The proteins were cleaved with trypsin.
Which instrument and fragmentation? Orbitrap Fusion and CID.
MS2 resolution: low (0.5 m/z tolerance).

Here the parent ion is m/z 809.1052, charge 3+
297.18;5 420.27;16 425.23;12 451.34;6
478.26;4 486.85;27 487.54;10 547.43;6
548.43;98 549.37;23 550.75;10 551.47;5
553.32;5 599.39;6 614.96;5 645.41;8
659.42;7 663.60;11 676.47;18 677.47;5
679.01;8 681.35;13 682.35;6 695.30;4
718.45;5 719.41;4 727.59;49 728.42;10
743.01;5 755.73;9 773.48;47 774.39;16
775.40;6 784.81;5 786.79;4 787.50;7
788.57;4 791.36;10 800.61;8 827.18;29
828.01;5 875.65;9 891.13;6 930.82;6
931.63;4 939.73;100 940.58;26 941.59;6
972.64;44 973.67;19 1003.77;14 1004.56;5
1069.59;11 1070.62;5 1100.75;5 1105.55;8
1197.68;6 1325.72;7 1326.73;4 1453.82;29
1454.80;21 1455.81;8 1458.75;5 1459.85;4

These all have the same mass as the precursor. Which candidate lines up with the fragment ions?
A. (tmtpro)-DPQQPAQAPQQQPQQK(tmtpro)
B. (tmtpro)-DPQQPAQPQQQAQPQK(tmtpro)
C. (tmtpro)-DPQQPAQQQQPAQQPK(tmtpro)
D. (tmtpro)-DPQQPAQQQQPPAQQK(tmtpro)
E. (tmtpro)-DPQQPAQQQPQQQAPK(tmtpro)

It's C: (tmtpro)-DPQQPAQQQQPAQQPK(tmtpro). Totals of matched b and y ions: 11 for A, 13 for B, 22 for C, 20 for D and 18 for E.

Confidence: confident
Fragment ions:
  451.34 y1 +K(tmtpro)
  548.43 y2 +P
  676.47 y3 +Q
  972.64 y6 +PAQ
  486.85 y6^2
  1100.75 y7 +Q
  550.75 y7^2
  614.96 y8^2 +Q
  679.01 y9^2 +Q
  743.01 y10^2 +Q
  827.18 y12^2 +PA
  891.13 y13^2 +Q
  1003.77 y15^2 +PQ
  420.27 b1 +(tmtpro)-D
  645.41 b3 +PQ
  773.48 b4 +Q
  941.59 b6 +PA
  1069.59 b7 +Q
  1197.68 b8 +Q
  599.39 b8^2
  1325.72 b9 +Q
  663.60 b9^2
  1453.82 b10 +Q
  727.59 b10^2
  939.73 b14^2
  659.42 y3-NH3
  787.50 y4-NH3
  718.45 b10-H2O^2
  875.65 y5 or b13^2
  549.37 y2 iso1
  677.47 y3 iso1
  774.39 b4 iso1
  788.57 y4-NH3 iso1
  973.67 y6 iso1
  1070.62 b7 iso1
  1326.73 b9 iso1
  1454.80 b10 iso1